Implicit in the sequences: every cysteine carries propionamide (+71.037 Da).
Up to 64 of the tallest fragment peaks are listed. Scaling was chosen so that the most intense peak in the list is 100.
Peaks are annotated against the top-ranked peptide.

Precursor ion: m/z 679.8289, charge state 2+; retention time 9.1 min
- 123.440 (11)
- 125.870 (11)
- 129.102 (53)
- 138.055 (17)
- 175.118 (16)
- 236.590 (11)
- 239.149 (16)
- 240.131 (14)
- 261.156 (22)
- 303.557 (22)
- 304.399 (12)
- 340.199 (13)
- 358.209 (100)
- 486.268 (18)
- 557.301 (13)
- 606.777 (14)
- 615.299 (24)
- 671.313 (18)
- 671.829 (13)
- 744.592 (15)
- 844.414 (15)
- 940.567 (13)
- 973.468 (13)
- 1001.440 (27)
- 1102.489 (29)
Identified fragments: y3 261.156, y4 358.209, y6 486.268, y7 557.301, y10 844.414, y11 973.468, y12 1102.489, b10 1001.440, b13^2 606.777, y1-H2O 129.102, y4-H2O 340.199, b2-H2O 239.149, b2-NH3 240.131, parent-NH3^2 671.313
Peptide matches:
1. KQEESAEAGAPGGK | 99%
PTMs: none; Elemental formula: C55H91N17O23; Error: -3.0 ppm; Matched intensity: 69%; Protein: FLII actin remodeling protein (FLII, A0AAA9TV36); Organism: Bos taurus; Precursor neutral mass: 1357.643 Da; Stretches of unproven order: K1-Q2, S5-E7, G9-A10

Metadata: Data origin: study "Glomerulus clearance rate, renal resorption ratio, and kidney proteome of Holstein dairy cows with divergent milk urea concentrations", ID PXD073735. The sample is from Bos taurus. The sample: strain: German Holstein; material: kidney cortex and medulla; medium: total mixed ration, 15% crude protein. Proteolysis was carried out with trypsin. Acquisition was done on Q Exactive HF.